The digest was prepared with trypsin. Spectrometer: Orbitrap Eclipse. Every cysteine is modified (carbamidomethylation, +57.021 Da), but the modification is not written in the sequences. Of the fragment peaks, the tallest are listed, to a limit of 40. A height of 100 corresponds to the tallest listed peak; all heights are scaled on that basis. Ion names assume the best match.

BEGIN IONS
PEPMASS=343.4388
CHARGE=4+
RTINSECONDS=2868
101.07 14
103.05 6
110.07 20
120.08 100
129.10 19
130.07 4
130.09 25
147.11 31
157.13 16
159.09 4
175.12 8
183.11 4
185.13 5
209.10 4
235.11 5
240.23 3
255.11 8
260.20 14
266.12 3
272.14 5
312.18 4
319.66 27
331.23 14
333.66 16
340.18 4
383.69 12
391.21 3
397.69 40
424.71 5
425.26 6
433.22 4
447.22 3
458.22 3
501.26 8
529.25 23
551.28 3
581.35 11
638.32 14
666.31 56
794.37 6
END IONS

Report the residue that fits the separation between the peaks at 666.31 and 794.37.
Difference 128.06, in line with glutamine (Q) (residue mass 128.06).

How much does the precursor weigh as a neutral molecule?
The m/z less the proton mass (1.00728), all multiplied by 4, is 1369.726 Da.

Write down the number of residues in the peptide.
A total of 11 residues.

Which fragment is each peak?
101.07 imm. Q
110.07 imm. H
120.08 imm. F
129.10 y1-H2O
130.09 y1-NH3
147.11 y1
157.13 int(AL-CO)
159.09 imm. W
185.13 int(AL)
209.10 int(AH)
255.11 b2-NH3
260.20 y2
266.12 int(HQ)
272.14 b2
331.23 y3
333.66 b5^2
397.69 b6^2
447.22 b7^2
458.22 b3
501.26 a4
529.25 b4
551.28 int(RWAH)
638.32 a5
666.31 b5
794.37 b6

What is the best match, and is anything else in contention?
DRWAHQVFALK (confident, 99%)

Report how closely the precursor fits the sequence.
The mass error is +0.4 ppm, as the calculated m/z is 343.4387.

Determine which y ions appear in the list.
y1, y2 and y3.